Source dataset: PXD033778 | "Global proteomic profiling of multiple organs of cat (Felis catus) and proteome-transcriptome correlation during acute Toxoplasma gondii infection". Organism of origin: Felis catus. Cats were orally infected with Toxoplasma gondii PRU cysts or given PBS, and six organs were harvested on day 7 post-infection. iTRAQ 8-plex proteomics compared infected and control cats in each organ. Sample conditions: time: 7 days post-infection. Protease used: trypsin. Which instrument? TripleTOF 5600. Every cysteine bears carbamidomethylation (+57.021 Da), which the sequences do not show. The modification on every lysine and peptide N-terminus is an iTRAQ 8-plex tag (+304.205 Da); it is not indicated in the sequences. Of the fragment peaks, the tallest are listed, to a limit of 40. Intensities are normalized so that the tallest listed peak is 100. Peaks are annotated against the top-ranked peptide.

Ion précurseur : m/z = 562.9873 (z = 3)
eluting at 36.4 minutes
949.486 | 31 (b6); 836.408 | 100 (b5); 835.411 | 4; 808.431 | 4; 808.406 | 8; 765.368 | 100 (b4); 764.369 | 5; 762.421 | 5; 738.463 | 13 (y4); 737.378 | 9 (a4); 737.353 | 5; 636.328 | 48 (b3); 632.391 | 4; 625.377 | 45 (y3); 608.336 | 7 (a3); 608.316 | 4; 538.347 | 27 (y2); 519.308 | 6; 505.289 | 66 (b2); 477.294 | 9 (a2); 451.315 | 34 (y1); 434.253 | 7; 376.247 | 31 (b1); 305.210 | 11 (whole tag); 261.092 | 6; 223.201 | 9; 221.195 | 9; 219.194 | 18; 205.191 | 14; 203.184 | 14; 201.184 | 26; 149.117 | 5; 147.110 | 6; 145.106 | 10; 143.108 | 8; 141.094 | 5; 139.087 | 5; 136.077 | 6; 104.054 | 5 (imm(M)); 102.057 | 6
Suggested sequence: AEMEALLSSK
How sure: 99%
Mods: only the fixed ones
Calculated monoisotopic mass: 1685.9483 Da
Explained intensity: 73%
Backbone bonds with an ion: 9 of 9
Source protein: Myosin heavy chain 14 (MYH14, A0ABI8A7B1)